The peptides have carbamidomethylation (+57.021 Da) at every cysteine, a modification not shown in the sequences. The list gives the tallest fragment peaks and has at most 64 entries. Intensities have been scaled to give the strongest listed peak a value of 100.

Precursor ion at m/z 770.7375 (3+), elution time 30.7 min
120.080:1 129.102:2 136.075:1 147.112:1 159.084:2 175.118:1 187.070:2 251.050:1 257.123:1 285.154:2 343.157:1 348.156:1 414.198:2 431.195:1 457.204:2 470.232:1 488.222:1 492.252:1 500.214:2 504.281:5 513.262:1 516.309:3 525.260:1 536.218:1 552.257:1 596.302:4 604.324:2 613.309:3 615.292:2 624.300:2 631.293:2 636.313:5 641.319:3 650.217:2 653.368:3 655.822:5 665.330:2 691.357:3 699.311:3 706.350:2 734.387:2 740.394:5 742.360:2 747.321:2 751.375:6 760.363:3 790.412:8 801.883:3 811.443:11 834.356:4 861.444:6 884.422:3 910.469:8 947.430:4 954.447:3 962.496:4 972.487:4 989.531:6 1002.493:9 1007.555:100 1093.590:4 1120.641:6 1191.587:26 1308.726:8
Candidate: GEVGQALSLM(ox)STIPVASHGQLAK (0.99)
Theoretical neutral mass: 2309.2049 Da | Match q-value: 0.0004 | Source protein: RNA polymerase II-associated protein 3 (PPAR00522_LOCUS19014, A0A7S0VJ50) | Position in protein: 102-124 | Observed mass: 2309.191 Da
Labelled peaks: 147.11 y1, 516.31 y5, 653.37 y6, 740.39 y7, 811.44 y8, 1007.56 y10, 504.28 y10^2, 1120.64 y11, 1308.73 y13, 187.07 b2, 343.16 b4, 742.36 b8, 1002.49 b10, 129.10 y1-H2O, 989.53 y10-H2O, 257.12 GQA internal, 285.15 VGQ internal, 348.16 SLM(ox) internal, 414.20 EVGQ internal, 492.25 PVASH internal

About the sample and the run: The material is from Polytomella sp. SAG 198.80. Sample details: strain: SAG 198.80; material: cells; medium: HAP medium with acetate (1 gC/L); time: exponential growth phase. Digested with trypsin. Acquisition was done on Q Exactive HF.